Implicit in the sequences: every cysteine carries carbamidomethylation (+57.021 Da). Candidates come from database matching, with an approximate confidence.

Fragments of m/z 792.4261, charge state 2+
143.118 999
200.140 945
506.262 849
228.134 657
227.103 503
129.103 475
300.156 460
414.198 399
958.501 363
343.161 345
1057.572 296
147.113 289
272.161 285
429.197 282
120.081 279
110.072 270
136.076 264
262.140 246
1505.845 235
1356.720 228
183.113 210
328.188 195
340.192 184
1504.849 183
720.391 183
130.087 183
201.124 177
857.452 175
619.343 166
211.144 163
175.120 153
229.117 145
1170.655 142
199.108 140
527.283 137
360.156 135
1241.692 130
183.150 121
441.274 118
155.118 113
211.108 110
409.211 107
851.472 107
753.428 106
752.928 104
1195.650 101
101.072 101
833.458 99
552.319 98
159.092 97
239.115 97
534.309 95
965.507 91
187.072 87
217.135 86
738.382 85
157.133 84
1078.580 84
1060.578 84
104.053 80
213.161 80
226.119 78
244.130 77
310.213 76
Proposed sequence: NLDALVTHTLPFDK (almost certain, 99%)
Modifications: none; Chemical formula: C72H114N18O22; Mass error: +1.4 ppm; Protein's organism: Homo sapiens; Neutral mass: 1582.838 Da; Stretches of unproven order: N1-L2
Explained peaks:
  110.072 immonium H
  120.081 immonium F
  129.103 y1-H2O
  130.087 y1-NH3
  147.113 y1
  183.113 internal-VT-H2O
  183.150 internal-LP-CO
  187.072 internal-DA
  200.140 a2
  201.124 internal-VT
  211.108 b2-NH3
  211.144 internal-LP
  213.161 internal-LV
  228.134 b2
  229.117 internal-LD
  239.115 internal-TH
  244.130 y2-H2O
  262.140 y2
  300.156 internal-LDA
  343.161 b3
  360.156 internal-PFD
  409.211 y3
  414.198 b4
  506.262 y4
  527.283 b5
  619.343 y5
  720.391 y6
  857.452 y7
  958.501 y8
  965.507 b9
  1057.572 y9
  1060.578 b10-H2O
  1170.655 y10
  1241.692 y11
  1356.720 y12

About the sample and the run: The sample was obtained from Homo sapiens. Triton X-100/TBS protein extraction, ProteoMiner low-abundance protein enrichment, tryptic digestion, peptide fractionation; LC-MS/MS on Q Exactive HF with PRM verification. Experimental condition: material: liver tissue; method: LC-MS/MS, Q Exactive HF. Ions fragmented via HCD.